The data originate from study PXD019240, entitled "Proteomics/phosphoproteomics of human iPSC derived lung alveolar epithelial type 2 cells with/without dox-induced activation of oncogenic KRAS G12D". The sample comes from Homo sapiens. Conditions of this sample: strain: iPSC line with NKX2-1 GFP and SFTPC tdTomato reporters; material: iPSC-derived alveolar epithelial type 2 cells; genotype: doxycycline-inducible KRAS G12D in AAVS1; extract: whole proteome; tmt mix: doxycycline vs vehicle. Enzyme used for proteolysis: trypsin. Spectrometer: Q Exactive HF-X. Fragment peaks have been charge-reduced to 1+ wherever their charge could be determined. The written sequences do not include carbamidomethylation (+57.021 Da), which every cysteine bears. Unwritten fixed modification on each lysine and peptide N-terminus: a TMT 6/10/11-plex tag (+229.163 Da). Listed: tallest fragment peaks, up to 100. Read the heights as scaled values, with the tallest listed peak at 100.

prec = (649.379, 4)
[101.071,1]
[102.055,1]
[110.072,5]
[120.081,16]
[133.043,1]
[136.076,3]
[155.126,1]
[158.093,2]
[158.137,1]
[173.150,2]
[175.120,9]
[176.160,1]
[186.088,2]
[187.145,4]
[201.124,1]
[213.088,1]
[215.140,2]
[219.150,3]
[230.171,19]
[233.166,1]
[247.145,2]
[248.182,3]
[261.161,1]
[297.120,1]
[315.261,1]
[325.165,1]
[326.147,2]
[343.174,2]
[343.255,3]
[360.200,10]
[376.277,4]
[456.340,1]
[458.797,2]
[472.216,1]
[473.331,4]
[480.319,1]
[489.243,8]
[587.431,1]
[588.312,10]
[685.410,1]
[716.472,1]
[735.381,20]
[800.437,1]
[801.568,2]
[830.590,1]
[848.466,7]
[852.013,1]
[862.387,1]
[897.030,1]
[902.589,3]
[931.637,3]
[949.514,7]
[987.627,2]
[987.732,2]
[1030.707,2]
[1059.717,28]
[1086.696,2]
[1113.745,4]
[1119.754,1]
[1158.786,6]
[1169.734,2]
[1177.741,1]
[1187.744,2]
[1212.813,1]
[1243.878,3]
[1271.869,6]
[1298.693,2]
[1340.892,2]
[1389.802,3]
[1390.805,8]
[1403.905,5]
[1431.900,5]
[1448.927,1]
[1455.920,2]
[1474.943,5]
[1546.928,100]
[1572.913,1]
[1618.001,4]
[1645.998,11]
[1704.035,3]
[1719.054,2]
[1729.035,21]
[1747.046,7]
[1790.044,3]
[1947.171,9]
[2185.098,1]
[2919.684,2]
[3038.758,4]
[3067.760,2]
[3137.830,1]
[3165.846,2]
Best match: KKDVLCDVTIFVEGQR
Assignment confidence: 99%
Monoisotopic mass: 2593.4870 Da | Matched intensity: 72% | Bonds covered: 13 of 15 | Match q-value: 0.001 | Observed mass: 2593.487 Da | Order not shown by the fragments: K2-D3, G14-Q15
Fragment assignments:
- imm Q, 101.071
- imm E, 102.055
- imm F, 120.081
- imm C(cam), 133.043
- y1-NH3, 158.093
- y1, 175.120
- internal GQ, 186.088
- internal TI-CO, 187.145
- internal VT, 201.124
- internal TI, 215.140
- internal FV-CO, 219.150
- tag ion, 230.171
- internal IF-CO, 233.166
- internal FV, 247.145
- internal IF, 261.161
- y3-NH3, 343.174
- y3, 360.200
- y4-NH3, 472.216
- y4, 489.243
- b1, 587.431
- y5, 588.312
- y6, 735.381
- y7, 848.466
- y8, 949.514
- b3, 1059.717
- b4, 1158.786
- a5, 1243.878
- b5, 1271.869
- a6, 1403.905
- b6, 1431.900
- b7, 1546.928
- a8, 1618.001
- b8, 1645.998
- a9, 1719.054
- b9-H2O, 1729.035
- b9, 1747.046